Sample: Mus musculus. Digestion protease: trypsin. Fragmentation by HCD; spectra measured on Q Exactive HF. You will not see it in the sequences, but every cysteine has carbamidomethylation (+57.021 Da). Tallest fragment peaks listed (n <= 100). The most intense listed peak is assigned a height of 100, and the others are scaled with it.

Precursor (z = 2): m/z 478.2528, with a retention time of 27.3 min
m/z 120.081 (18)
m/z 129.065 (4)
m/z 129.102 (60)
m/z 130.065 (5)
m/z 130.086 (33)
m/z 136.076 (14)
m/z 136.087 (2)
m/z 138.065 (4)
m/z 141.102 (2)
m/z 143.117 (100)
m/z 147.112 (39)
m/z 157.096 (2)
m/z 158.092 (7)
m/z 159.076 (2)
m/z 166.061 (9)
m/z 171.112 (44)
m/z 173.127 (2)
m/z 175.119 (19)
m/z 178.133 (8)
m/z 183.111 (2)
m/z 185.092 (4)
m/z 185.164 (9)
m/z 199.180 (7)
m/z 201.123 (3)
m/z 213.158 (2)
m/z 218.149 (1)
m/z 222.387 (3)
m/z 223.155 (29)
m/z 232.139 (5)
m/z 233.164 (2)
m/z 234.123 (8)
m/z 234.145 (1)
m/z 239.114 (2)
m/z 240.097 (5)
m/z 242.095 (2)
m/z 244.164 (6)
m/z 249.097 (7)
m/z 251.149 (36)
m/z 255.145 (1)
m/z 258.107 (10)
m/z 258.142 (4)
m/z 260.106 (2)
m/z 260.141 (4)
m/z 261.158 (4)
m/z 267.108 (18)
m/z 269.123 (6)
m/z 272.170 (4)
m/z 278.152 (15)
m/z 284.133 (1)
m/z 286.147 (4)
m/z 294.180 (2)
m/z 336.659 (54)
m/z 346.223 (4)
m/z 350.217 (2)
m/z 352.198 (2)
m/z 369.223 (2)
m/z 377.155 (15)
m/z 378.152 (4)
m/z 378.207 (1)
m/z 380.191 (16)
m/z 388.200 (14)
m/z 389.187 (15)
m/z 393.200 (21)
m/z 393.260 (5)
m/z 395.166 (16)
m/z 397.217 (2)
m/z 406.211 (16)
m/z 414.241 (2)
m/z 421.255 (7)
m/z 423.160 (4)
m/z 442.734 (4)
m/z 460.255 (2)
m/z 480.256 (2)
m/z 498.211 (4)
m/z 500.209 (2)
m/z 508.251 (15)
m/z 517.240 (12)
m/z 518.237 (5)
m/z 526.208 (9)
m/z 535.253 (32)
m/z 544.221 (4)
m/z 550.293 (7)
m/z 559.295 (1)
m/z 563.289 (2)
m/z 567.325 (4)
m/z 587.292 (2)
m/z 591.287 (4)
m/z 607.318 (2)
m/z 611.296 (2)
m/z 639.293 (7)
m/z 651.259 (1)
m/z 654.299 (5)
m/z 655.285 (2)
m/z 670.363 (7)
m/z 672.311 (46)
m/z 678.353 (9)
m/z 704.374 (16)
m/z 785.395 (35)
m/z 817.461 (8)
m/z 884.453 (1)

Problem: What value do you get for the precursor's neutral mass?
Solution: Result 954.491 Da; calc: (m/z − 1.00728) × 2.

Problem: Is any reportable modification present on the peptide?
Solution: The answer is no.

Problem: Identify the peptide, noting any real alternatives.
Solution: AVLHEQMK, probability 99%

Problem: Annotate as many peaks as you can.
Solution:
143.117: a_2
129.102: y_1-H2O
336.659: y_5++
672.311: y_5
171.112: b_2
147.112: y_1
251.149: int. LH
785.395: y_6
130.086: y_1-NH3
535.253: y_4
223.155: int. LH-CO
393.200: y_6++
267.108: int. HE
395.166: int. HEQ
406.211: y_3
380.191: int. LHE
389.187: y_3-NH3
278.152: y_2
377.155: int. HEQ-H2O
508.251: int. LHEQ
388.200: y_3-H2O
517.240: y_4-H2O
258.107: int. EQ
678.353: b_6
185.164: int. VL-CO
526.208: int. HEQM
550.293: b_5
249.097: int. HE-H2O
421.255: b_4
654.299: y_5-H2O
240.097: int. EQ-H2O
393.260: a_4
442.734: y_7++
260.141: y_2-H2O
239.114: int. HE-CO
213.158: int. VL
350.217: int. VLH
655.285: y_5-NH3
260.106: int. QM